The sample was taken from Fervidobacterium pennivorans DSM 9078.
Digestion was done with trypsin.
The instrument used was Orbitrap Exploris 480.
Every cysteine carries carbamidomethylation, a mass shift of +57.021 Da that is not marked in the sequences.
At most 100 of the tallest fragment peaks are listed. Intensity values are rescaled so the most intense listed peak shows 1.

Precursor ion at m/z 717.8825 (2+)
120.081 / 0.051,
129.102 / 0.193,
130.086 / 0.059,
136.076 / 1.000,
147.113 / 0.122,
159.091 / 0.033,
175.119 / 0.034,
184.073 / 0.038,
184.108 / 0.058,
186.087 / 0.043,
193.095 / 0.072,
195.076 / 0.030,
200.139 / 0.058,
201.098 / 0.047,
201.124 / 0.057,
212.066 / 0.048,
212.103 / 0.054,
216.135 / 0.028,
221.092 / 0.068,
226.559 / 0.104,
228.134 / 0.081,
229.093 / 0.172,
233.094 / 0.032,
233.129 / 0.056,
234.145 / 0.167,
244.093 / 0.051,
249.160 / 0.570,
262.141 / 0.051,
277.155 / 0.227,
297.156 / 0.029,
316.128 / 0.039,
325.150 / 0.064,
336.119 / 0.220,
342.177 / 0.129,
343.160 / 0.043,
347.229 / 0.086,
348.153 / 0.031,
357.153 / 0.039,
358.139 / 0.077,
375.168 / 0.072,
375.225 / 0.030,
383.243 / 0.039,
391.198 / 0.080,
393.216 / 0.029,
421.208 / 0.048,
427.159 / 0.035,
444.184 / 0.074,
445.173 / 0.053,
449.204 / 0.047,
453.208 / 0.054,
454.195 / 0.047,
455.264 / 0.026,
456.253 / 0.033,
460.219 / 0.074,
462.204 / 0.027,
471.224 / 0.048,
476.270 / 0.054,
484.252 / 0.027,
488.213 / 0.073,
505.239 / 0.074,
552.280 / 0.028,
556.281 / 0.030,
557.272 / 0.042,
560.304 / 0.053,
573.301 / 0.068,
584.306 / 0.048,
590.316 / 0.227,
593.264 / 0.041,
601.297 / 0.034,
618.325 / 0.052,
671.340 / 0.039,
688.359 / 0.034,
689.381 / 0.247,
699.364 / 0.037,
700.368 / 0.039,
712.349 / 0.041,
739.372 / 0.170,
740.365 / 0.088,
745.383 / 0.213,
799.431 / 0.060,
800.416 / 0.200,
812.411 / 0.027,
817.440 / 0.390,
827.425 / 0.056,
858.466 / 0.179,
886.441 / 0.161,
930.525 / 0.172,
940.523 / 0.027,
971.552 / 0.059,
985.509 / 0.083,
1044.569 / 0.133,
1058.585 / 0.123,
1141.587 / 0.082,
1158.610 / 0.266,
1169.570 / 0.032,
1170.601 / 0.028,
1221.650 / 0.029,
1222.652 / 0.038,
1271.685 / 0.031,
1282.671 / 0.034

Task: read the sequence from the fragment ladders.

A precursor at m/z 717.8825 with charge 2+ means a neutral mass of 1433.750 Da.

Here is the y series, read from the C-terminus and starting from water plus a proton (19.018):
y1 147.113: +128.095 = K
y2 234.145: +87.032 = S
y3 347.229: +113.084 = L/I
y4 476.270: +129.041 = E
y5 590.316: +114.046 = N
y6 689.381: +99.065 = V
y7 817.440: +128.059 = Q
y8 930.525: +113.085 = L/I
y9 1044.569: +114.044 = N
y10 1158.610: +114.041 = N
y11 1271.685: +113.075 = L/I
What is left from the last y ion to MH+: 163.07 = Y

b ions, from the N-terminus, starting at a proton (1.007):
b2 277.155: +276.148 = a gap that may be L/I + Y (this step gives no order)
b3 391.198: +114.043 = N
b4 505.239: +114.041 = N
b5 618.325: +113.086 = L/I

Sequence matched: YLNNIQVNELSK (theoretical mass 1433.751 Da). The ladders do not distinguish L from I.

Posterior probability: 0.99
Matched peaks:
ion	m/z
y1	147.113
y2	234.145
y3	347.229
y4	476.270
y5	590.316
y6	689.381
y7	817.440
y8	930.525
y9	1044.569
y10	1158.610
y11	1271.685
b2	277.155
b3	391.198
b4	505.239
b5	618.325
y1-18	129.102
y1-17	130.086
y2-18	216.135
y7-18	799.431
y7-17	800.416
y10-17	1141.587
b4-17	488.213
b5-17	601.297
a2	249.160
internal LN-28	200.139
internal NN-28	201.098
internal LS	201.124
internal LN	228.134
internal NN	229.093
internal NE	244.093
internal VNE-18	325.150
internal LNN	342.177
internal VNE	343.160
internal LNNI	455.264
imm Y	136.076
Looks chimeric with: NPYSIIGQGQIDK (2+), giving b2 212.103, y2 262.141, b3 375.168, y3 375.225, y5 560.304, y6 688.359, b7 745.383, y8 858.466, y9 971.552, y10 1058.585, y11 1221.650